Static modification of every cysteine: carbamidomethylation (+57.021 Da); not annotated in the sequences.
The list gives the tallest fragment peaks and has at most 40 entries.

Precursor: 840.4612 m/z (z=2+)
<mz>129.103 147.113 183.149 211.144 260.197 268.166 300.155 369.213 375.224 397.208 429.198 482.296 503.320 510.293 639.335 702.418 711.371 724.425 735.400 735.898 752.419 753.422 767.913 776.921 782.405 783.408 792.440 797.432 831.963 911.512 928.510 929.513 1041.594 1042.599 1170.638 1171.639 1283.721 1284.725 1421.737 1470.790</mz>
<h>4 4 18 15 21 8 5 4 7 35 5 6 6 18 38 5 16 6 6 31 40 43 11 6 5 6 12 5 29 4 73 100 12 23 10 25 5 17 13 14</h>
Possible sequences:
1. PLGELEIPEAQKDLK (0.99)
Chemical formula: C75H126N18O25; Precursor error: -3.8 ppm; Share of listed intensity explained: 49%; Measured neutral mass: 1678.908 Da; Residues whose order the peaks leave open: P1-L2, P8-E9, A10-Q11
Annotated peaks: 928.510 [y(8)] | 752.419 [b(7)] | 639.335 [b(6)] | 397.208 [b(4)] | 260.197 [y(2)] | 510.293 [b(5)] | 183.149 [a(2)] | 211.144 [b(2)] | 1041.594 [y(9)] | 1170.638 [y(10)] | 268.166 [b(3)] | 375.224 [y(3)] | 735.400 [y(13)^2+] | 724.425 [a(7)] | 503.320 [y(4)] | 482.296 [a(5)] | 429.198 [internal-GELE] | 702.418 [y(6)] | 1283.721 [y(11)] | 300.155 [internal-LGE] | 147.113 [y(1)] | 129.103 [y(1)-18] | 369.213 [a(4)]

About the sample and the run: Fragmentation: HCD. Source: synthetic peptides.